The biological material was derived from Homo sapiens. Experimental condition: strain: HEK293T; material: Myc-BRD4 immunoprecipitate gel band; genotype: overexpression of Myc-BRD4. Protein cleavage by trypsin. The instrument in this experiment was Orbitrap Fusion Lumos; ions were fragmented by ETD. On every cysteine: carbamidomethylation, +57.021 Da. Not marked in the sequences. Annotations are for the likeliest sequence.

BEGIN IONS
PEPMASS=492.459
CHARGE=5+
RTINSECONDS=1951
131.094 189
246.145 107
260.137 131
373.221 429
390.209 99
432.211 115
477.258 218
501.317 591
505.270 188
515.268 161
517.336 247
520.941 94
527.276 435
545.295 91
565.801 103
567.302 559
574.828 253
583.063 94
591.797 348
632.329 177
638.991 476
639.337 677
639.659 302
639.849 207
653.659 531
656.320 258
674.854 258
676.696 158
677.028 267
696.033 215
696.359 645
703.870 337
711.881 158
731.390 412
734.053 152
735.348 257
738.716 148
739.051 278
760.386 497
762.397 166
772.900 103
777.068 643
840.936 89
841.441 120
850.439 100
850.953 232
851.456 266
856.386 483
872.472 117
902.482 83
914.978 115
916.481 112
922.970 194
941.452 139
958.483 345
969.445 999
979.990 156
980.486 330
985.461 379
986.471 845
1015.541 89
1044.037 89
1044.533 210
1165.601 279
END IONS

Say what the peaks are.
131.094 z1, 246.145 c2, 260.137 z2, 373.221 z3, 390.209 z6 2+, 432.211 c4, 501.317 z4, 515.268 z13 3+, 517.336 y4, 527.276 c9 2+, 545.295 c5, 567.302 z14 3+, 574.828 z10 2+, 591.797 c10 2+, 632.329 c6, 653.659 c17 3+, 656.320 c11 2+, 676.696 z17 3+, 677.028 z17 3+ isotope, 696.359 c18 3+, 703.870 z12 2+, 734.053 c19 3+, 738.716 z19 3+, 739.051 z19 3+ isotope, 760.386 c7, 777.068 c20 3+, 840.936 c15 2+, 841.441 c15 2+ isotope, 850.439 z7, 851.456 z7+H, 916.481 c8, 979.990 c17 2+, 980.486 c17 2+ isotope, 1044.037 c18 2+, 1044.533 c18 2+ isotope

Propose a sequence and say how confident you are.
DLEGLSQRHEEKVAAYDKLEK (0.99)

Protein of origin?
Myosin-9 (MYH9, P35579), residues 1393 to 1413.

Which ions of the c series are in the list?
c2, c4, c5, c6, c7, c8, c9, c10, c11, c15, c17, c18, c19 and c20.

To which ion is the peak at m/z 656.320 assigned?
Ion c11 2+ is the peak at m/z 656.320: the first 11 residues (DLEGLSQRHEE), charge 2+.